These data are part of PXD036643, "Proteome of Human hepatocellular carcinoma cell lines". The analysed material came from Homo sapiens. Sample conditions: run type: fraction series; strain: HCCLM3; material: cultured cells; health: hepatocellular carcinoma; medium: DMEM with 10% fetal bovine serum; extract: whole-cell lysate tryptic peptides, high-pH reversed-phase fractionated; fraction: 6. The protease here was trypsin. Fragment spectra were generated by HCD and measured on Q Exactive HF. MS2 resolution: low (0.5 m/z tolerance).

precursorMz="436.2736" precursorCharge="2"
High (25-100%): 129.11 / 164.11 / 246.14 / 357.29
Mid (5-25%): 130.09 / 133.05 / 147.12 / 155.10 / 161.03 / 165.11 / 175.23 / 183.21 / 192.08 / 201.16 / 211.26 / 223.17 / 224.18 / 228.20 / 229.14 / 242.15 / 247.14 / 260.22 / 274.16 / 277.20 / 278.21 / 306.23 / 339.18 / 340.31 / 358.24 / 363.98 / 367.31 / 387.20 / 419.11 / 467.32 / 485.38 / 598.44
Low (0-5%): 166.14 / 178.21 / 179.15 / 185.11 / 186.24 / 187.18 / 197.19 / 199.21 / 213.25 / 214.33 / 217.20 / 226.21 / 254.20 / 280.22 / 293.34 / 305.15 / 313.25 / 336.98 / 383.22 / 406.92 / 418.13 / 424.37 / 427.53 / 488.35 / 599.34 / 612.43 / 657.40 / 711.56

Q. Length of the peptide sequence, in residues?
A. The peptide has 7 residues.

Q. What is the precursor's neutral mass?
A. Neutral mass = 2 × (m/z − 1.00728) = 870.533 Da.

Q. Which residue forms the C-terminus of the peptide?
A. Lysine, written K.

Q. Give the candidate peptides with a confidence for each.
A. C[Carbamidomethyl]ILKPLK [secure, 99%]

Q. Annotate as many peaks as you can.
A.
y1-H2O	129.11
a1	133.05
y1	147.12
y2-H2O	242.15
a2	246.14
y2	260.22
b2	274.16
y3-H2O	339.18
y3	357.29
y3 M+1	358.24
b3	387.20
y4-H2O	467.32
y4	485.38
y5	598.44
y5 M+1	599.34
b5	612.43
y6	711.56

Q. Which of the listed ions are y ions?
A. y1, y2, y3, y4, y5 and y6.

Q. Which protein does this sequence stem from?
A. Ras and Rab interactor 2 (RIN2, Q8WYP3), residues 598 to 604.

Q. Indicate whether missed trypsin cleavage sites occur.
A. Missed sites: 0.

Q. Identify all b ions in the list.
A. b2, b3 and b5.